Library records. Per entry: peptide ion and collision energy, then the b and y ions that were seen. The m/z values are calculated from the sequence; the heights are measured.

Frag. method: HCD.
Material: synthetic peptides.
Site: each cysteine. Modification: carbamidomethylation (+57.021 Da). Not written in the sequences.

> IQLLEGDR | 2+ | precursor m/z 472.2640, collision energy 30
175.119(13) (y1),242.150(47) (b2),295.151(2) (y5++),347.167(15) (y3),355.234(9) (b3),
476.210(20) (y4),589.294(39) (y5),702.378(100) (y6),830.437(15) (y7)

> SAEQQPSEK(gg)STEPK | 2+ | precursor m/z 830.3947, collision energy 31
147.113(1) (y1),159.076(7) (b2),244.166(24) (y2),288.119(10) (b3),373.208(1) (y3),
416.178(17) (b4),474.256(2) (y4),544.236(16) (b5),558.780(9) (y9++),561.288(7) (y5),
686.839(2) (y11++),751.360(2) (y12++),786.879(1) (y13++),803.426(6) (y6),857.364(1) (b8),
932.468(3) (y7),1019.500(5) (y8),1116.553(100) (y9),1244.612(10) (y10),1416.624(3) (b12)

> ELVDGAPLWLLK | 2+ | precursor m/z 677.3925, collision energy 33
147.113(8) (y1),243.134(69) (b2),260.197(10) (y2),342.202(4) (b3),373.281(11) (y3),
385.252(7) (y6++),506.795(1) (y9++),556.329(5) (y10++),559.360(13) (y4),672.444(3) (y5),
769.497(55) (y6),840.534(10) (y7),897.556(17) (y8),1012.583(100) (y9),1111.651(28) (y10)

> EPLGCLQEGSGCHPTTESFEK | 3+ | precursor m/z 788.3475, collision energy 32
147.113(24) (y1),227.103(8) (b2),276.155(17) (y2),340.187(3) (b3),423.224(11) (y3),
469.727(8) (y8++),510.256(21) (y4),538.256(6) (y9++),557.239(2) (b5),639.298(8) (y5),
646.782(9) (y11++),670.323(3) (b6),690.298(9) (y12++),718.809(46) (y13++),740.346(11) (y6),
783.330(44) (y14++),841.394(13) (y7),847.360(26) (y15++),903.902(43) (y16++),927.393(4) (b17++),
938.447(100) (y8),983.917(14) (y17++),1012.428(36) (y18++),1068.970(10) (y19++),1075.505(15) (y9),
1235.536(3) (y10),1292.558(8) (y11),1379.590(3) (y12),1436.611(12) (y13),1565.654(9) (y14),
1693.712(2) (y15)

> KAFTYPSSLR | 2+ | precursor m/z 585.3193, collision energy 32
175.119(12) (y1),200.139(16) (b2),280.164(2) (y5++),288.203(2) (y2),347.208(12) (b3),
361.695(3) (y6++),375.235(2) (y3),448.255(6) (b4),462.267(4) (y4),559.320(100) (y5),
611.319(11) (b5),722.383(44) (y6),823.431(60) (y7),970.499(84) (y8),995.520(1) (b9),
1041.536(70) (y9)

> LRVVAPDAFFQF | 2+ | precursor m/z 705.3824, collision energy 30
166.086(8) (y1),270.192(2) (b2),294.145(20) (y2),369.261(2) (b3),376.227(2) (b7++),
411.745(19) (b8++),441.213(7) (y3),468.329(11) (b4),485.279(10) (b9++),539.366(26) (b5),
558.814(4) (b10++),622.843(1) (b11++),751.446(23) (b7),822.483(58) (b8),871.398(4) (y7),
969.552(100) (b9),1116.620(45) (b10),1244.679(5) (b11)

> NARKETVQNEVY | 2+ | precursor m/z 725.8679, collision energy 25
182.081(2) (y1),281.150(4) (y2),342.188(3) (b3),464.254(1) (b8++),470.283(2) (b4),
521.275(4) (b9++),524.235(1) (y4),585.797(53) (b10++),599.326(4) (b5),635.331(100) (b11++),
652.294(3) (y5),700.374(3) (b6),799.442(11) (b7),927.501(10) (b8),1041.544(3) (b9),
1170.586(4) (b10)

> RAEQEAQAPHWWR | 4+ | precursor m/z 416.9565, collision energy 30
175.119(34) (y1),228.146(82) (b2),342.672(55) (y4++),343.167(31) (b6++),357.188(82) (b3),
361.198(37) (y2),391.198(70) (y5++),426.717(24) (y6++),485.247(65) (b4),490.746(5) (y7++),
491.241(4) (b9++),526.265(20) (y8++),547.278(74) (y3),614.289(37) (b5),684.336(33) (y4),
685.326(20) (b6),781.389(100) (y5),852.426(32) (y6)

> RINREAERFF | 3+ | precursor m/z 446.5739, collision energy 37
166.086(70) (y1),270.192(48) (b2),270.672(32) (b4++),313.155(21) (y2),335.193(27) (b5++),
370.712(26) (b6++),384.235(53) (b3),435.233(100) (b7++),469.256(32) (y3),477.743(6) (y7++),
513.284(5) (b8++),534.765(31) (y8++),540.336(3) (b4),591.307(50) (y9++),598.298(38) (y4),
669.336(58) (y5),798.378(25) (y6),869.459(6) (b7)

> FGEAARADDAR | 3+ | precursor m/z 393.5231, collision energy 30
175.119(16) (y1),205.097(10) (b2),246.156(99) (y2),361.183(8) (y3),387.696(6) (y7++),
423.215(22) (y8++),476.210(2) (y4),487.736(18) (y9++),516.247(100) (y10++),547.247(5) (y5)